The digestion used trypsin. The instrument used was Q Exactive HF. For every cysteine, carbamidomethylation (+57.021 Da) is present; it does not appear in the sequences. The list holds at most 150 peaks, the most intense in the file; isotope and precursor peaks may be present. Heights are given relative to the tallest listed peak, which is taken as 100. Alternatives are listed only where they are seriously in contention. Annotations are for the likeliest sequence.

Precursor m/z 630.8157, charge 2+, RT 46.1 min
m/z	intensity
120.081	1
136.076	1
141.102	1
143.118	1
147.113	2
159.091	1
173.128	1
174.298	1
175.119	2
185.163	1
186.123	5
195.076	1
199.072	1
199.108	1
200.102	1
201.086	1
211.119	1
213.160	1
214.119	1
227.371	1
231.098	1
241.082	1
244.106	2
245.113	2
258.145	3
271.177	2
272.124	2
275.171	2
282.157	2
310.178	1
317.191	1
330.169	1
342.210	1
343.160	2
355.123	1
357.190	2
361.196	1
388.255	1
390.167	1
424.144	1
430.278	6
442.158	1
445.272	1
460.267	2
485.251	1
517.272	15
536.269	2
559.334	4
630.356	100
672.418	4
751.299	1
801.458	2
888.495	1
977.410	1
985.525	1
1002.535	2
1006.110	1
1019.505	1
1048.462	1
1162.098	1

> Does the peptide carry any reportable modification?
No, nothing to report.

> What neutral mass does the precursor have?
1259.617 Da, calculated as (m/z − 1.00728) × 2.

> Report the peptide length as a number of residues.
10 amino acid residues.

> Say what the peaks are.
159.091: Imm-W, 175.119: y1, 231.098: a2, 241.082: b2-H2O, 355.123: b3-H2O, 361.196: y2, 442.158: b4-H2O, 460.267: y3, 559.334: y4, 672.418: y5, 801.458: y6, 888.495: y7, 1002.535: y8

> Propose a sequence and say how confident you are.
EENSEIVVWR
Match confidence: 0.99

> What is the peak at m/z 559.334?
m/z 559.334 corresponds to y4, i.e. the last 4 residues (VVWR), charge 1+.

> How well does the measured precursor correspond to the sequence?
Error in ppm: +1.8 (calculated m/z 630.8146).